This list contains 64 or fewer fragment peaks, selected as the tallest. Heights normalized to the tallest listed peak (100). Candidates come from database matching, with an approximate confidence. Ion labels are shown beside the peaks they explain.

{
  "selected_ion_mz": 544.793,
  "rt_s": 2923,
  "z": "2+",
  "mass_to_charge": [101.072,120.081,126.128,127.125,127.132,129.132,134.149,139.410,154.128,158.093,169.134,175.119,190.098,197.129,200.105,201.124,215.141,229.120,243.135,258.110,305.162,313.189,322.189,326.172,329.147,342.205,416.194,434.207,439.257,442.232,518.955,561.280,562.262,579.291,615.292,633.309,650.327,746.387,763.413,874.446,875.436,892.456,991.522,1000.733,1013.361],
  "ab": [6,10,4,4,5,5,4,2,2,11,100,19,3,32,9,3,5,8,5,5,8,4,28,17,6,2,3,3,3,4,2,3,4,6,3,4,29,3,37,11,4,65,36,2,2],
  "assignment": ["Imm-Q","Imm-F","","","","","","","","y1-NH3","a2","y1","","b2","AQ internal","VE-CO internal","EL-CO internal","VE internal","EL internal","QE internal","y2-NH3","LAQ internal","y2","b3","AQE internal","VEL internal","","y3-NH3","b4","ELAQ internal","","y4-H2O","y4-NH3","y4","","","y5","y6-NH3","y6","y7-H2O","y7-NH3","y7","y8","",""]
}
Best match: PVELAQEFR
Posterior probability: 99%
Mods: none
Explained intensity: 91%
Bond coverage: 7 of 8
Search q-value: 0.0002
Protein match: NADH dehydrogenase [ubiquinone] iron-sulfur protein 3, mitochondrial (Ndufs3, Q9DCT2)
Protein positions: 222-230
Species: Mus musculus
Peptide ends: one end was not made by the enzyme

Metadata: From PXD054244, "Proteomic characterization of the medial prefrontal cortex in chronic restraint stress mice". Species of origin: Mus musculus. Medial prefrontal cortex lysed in SDS buffer with protease inhibitors, reduced with DTT, alkylated with iodoacetamide, acetone precipitated, digested, TMT labelled; LC-MS/MS on Orbitrap Fusion Lumos. Recorded for this sample: material: medial prefrontal cortex. Proteolysis was carried out with trypsin. Acquisition instrument: Orbitrap Fusion Lumos.